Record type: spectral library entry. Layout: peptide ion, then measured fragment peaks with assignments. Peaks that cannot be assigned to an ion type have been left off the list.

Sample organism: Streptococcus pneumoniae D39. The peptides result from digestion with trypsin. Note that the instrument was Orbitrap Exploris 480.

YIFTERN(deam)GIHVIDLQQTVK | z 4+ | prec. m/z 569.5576
209.140	3	int HV-CO
237.135	5	int HV
246.181	7	y2
249.160	100	a2
277.155	15	b2
308.172	4	int GIH
347.229	8	y3
458.264	4	y4-NH3
475.286	6	y4
534.266	3	int FTER
590.836	8	y10++
603.341	8	y5
616.808	3	b10++
618.004	4	y16+++
618.335	6	y16+++ isotope
667.026	40	y17+++
675.894	4	y12++
676.396	5	y12++ isotope
704.721	10	y18+++
716.429	15	y6
831.457	39	y7
926.497	5	y16++
927.511	6	y8-NH3
944.541	55	y8
1043.610	22	y9
1095.552	6	b9
Assignment confidence: fairly confident, 95%